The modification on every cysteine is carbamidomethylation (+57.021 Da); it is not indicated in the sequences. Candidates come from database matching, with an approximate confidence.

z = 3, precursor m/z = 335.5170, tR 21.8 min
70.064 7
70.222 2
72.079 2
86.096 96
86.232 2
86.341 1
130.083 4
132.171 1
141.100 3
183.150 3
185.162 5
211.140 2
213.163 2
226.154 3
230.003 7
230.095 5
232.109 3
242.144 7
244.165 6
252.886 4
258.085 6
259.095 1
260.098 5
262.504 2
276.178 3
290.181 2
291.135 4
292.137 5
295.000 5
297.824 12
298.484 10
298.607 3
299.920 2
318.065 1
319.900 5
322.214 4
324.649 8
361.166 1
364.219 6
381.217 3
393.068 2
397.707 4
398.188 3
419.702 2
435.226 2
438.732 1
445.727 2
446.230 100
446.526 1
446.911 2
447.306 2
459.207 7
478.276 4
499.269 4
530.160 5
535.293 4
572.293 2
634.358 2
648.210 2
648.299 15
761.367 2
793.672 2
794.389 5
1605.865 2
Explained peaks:
244.165,y2 +PK
381.217,y3 +H
478.276,y4 +P
535.293,y5 +G
634.358,y6 +V
794.389,y7 +C
397.707,y7^2+
446.230,y8^2+ +P
211.140,b2 +IP
761.367,b7
130.083,y1-NH3
226.154,y2-H2O
183.150,a2
292.137,int GPH
70.064,immonium P
72.079,immonium V
86.096,immonium L/I
ID: IPCVGPHPK
Assignment confidence: 99%
Alternative assignments: -
PTMs: only the fixed ones
Molecular formula: C45H73N13O11S
Precursor error: +1.8 ppm
Explained intensity: 59%
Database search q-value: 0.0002
Protein match: phosphoenolpyruvate carboxykinase (ATP) (L484_016098, W9SF00)
Protein positions: 459-467
Neutral mass: 1003.529 Da

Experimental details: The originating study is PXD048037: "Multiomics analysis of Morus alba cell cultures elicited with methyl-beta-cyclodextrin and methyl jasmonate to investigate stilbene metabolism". Species: Morus alba. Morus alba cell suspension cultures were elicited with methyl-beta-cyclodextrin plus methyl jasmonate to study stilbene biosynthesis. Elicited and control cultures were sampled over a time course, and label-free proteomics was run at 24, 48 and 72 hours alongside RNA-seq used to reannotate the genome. Sample conditions: material: suspension culture cells; extract: total protein, phenol extraction, tryptic digest; time: 72 h. Digested with trypsin. Precursors were fragmented using CID; instrument: 6550 iFunnel Q-TOF LC/MS.